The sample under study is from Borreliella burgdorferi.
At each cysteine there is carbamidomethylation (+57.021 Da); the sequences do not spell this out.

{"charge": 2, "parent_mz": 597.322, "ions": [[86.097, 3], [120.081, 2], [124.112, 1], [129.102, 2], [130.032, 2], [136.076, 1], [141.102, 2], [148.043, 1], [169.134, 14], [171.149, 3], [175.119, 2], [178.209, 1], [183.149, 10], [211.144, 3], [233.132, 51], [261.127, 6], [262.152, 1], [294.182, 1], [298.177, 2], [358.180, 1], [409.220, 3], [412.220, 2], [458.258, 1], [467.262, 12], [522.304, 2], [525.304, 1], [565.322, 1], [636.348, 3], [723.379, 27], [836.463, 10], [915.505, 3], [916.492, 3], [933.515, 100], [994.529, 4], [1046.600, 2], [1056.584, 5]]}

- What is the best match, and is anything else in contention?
  M(+15.99)LPISNIFSR (99%)

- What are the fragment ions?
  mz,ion
175.119,y1 +R
262.152,y2 +S
409.220,y3 +F
522.304,y4 +I
636.348,y5 +N
723.379,y6 +S
836.463,y7 +I
933.515,y8 +P
467.262,y8^2
1046.600,y9 +L
261.127,b2 +M(+15.99)L
358.180,b3 +P
915.505,y8-H2O
916.492,y8-NH3
458.258,y8-H2O^2
294.182,b3-CH4SO
233.132,a2
565.322,precursor-CH4SO^2
183.149,LP-CO internal
211.144,LP internal
298.177,PIS internal
412.220,PISN internal
525.304,PISNI internal
86.097,imm. L/I
120.081,imm. F

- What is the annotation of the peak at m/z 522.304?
  The ion observed at m/z 522.304 is y4. It represents the last 4 residues (IFSR), charge 1+.

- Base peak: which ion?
  That peak, m/z 933.515, is y8: the last 8 residues (PISNIFSR), charge 1+.

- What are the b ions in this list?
  b2 and b3.